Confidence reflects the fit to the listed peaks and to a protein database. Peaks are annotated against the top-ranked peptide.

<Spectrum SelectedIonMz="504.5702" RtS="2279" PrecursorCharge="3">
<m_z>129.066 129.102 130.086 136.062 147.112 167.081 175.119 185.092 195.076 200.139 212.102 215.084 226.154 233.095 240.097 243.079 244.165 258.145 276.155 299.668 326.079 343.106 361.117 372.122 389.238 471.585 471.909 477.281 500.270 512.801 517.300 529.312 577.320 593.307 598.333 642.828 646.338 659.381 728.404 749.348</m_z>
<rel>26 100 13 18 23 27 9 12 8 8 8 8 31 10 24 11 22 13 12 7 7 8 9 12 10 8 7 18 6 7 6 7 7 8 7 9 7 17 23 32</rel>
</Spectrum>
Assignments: 147.112: y1, 659.381: y6, 129.102: y1-H2O, 130.086: y1-NH3, 728.404: y7-H3PO4, 477.281: y9-H3PO4 2+, 512.801: y10-H3PO4 2+, 577.320: y11-H3PO4 2+, 642.828: y12-H3PO4 2+, 243.079: b2-H2O, 372.122: b3-H2O, 233.095: a2, 471.909: parent-H3PO4 3+
Peptide call: EMEAPKS[Phospho]PGTTRK
Chance of being right: 99%
Modified residues: phosphorylation on S7 | Formula: C59H103N18O24PS | Calculated monoisotopic mass: 1510.6851 Da | Mass error: +2.4 ppm | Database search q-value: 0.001 | Observed mass: 1510.689 Da

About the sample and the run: The study's record names Macaca mulatta and Rattus norvegicus. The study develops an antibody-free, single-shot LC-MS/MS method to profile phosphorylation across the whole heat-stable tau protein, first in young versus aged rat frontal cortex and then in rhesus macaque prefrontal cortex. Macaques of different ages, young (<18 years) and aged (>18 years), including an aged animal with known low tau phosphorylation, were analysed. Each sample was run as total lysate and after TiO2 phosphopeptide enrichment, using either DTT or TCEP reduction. The sample: material: dorsolateral prefrontal cortex; time: 25.3 years of age; age group: aged; extract: heat-stable fraction, TiO2 phosphopeptide enrichment. The proteins had been digested by trypsin. Data acquired on Q Exactive.